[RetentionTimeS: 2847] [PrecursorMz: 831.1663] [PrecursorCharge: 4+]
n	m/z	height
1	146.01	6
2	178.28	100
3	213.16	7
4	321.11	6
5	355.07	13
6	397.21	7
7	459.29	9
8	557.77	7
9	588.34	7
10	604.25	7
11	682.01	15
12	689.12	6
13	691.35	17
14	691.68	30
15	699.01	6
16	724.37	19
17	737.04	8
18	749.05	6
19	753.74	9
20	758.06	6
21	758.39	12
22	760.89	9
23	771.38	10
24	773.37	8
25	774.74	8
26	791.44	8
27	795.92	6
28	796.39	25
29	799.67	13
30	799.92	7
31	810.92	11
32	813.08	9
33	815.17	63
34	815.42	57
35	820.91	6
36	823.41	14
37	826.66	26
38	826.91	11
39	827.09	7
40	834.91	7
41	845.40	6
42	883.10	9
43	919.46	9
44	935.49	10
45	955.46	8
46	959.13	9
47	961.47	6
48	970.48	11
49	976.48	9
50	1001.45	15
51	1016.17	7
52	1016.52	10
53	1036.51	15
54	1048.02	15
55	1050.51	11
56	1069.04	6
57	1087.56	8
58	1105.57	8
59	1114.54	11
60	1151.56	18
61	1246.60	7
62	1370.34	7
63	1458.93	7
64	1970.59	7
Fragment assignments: 815.17 (parent-64^4), 815.42 (parent-64^4 isotope), 691.68 (b19^3 isotope), 826.66 (parent-18^4), 796.39 (b22^3), 724.37 (b20^3), 1151.56 (y11), 691.35 (b19^3), 1001.45 (b9), 1048.02 (y20^2), 1036.51 (b19^2), 758.39 (b21^3 isotope), 1114.54 (b10), 1050.51 (y10), 826.91 (parent-17^4), 935.49 (y9), 771.38 (y15^2), 919.46 (b17^2), 459.29 (y5), 883.10 (b24^3), 760.89 (b14^2), 1087.56 (y11-64), 213.16 (b2), 557.77 (b10^2), 588.34 (y6), 758.06 (b21^3), 961.47 (y18-17^2), 845.40 (b23^3), 699.01 (y20^3)
Proposed sequence: IVADRDTDDILGVHM(ox)IGPHVTDM(ox)ISEAGLAK
P(correct): 99%
Theoretical neutral mass: 3320.6381 Da | Precursor error: -0.6 ppm | Matched intensity: 54% | Bond coverage: 15 of 30 | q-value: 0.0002 | Protein match: Dihydrolipoyl dehydrogenase (bfmBC, P54533) | Protein positions: 407-437

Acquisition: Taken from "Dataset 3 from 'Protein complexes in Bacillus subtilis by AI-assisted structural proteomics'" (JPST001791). Organism(s): Bacillus subtilis subsp. subtilis str. 168. Protease for the digest: trypsin. MS instrument: Orbitrap Fusion Lumos.